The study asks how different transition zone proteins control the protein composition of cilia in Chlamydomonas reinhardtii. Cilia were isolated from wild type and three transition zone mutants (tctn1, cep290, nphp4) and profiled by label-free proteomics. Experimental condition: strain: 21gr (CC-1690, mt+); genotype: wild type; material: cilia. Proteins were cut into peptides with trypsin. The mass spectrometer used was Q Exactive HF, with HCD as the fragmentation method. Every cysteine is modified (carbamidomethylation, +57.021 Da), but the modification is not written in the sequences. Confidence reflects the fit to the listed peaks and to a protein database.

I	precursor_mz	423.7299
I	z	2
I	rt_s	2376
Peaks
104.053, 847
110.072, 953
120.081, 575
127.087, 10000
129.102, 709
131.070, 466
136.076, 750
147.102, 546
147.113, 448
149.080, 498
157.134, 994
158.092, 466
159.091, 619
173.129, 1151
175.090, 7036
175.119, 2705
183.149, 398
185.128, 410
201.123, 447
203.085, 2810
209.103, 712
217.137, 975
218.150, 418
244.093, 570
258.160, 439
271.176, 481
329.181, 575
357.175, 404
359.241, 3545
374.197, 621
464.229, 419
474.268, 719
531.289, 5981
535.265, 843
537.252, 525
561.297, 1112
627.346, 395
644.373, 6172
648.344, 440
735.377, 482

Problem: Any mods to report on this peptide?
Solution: No, none to report.

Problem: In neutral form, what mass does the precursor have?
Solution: Multiplying (m/z − 1.00728) by 2 gives a neutral mass of 845.445 Da.

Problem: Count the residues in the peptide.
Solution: 8 residues in total.

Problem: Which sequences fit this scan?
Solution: AMLGDALR
P(correct): 99%

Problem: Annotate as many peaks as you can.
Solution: {"y1": 175.119, "y3": 359.241, "y4": 474.268, "y5": 531.289, "y6": 644.373, "b2": 203.085, "y1-NH3": 158.092, "y2-NH3": 271.176, "y6-NH3": 627.346, "a2": 175.090, "int. AL-CO": 157.134, "int. AL": 185.128, "int. GDA": 244.093, "int. LGDA": 357.175, "imm(M)": 104.053}

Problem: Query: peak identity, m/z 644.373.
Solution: The signal at m/z 644.373 corresponds to y6, namely the last 6 residues (LGDALR), charge 1+.

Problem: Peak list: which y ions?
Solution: y1, y3, y4, y5 and y6.